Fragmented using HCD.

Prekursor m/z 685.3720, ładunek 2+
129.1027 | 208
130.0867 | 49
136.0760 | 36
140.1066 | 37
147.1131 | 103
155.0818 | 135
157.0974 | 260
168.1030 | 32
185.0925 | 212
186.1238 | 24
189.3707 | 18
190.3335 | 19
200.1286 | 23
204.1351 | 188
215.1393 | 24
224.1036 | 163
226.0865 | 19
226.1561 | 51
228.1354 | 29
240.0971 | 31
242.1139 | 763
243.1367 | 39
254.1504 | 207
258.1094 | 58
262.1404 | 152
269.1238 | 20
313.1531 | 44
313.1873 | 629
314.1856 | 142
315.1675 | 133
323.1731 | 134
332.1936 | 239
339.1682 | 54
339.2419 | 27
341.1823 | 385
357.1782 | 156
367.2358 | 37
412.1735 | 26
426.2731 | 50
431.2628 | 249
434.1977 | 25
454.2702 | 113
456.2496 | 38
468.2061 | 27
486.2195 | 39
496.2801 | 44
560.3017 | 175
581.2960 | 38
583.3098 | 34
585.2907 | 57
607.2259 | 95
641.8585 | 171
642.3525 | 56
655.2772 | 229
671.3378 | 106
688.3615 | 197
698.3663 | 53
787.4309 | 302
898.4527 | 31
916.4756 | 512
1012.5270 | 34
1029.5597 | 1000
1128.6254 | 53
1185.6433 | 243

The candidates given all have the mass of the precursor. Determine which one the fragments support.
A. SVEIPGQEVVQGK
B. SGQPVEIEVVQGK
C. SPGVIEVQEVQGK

The answer is C, SPGVIEVQEVQGK. Counting the matched b and y ions gives 7 for A, 5 for B and 17 for C.

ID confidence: secure, 99%
Matched peaks:
ion	m/z
y9	1029.5597
b3	242.1139
a4	313.1873
y8	916.4756
b4	341.1823
y7	787.4309
a2	157.0974
y4	431.2628
y11	1185.6433
y3	332.1936
b2	185.0925
y1-H2O	129.1027
int. PGV	254.1504
y6	688.3615
y2	204.1351
y5	560.3017
y12²⁺	641.8585
b3-H2O	224.1036
int. EVQ	357.1782
y3-H2O	314.1856
int. PG	155.0818
b4-H2O	323.1731
y3-NH3	315.1675
b5	454.2702
y6-NH3	671.3378
y1	147.1131
int. QE	258.1094
int. EVQ-H2O	339.1682
y10	1128.6254
a5	426.2731
y1-NH3	130.0867
int. PGVIE	496.2801
int. EVQE	486.2195
int. IE	243.1367
int. VQEV	456.2496
int. PGVI	367.2358
y9-NH3	1012.5270
b6	583.3098
int. QE-H2O	240.0971
int. VQ	228.1354
y2-H2O	186.1238
int. IE-CO	215.1393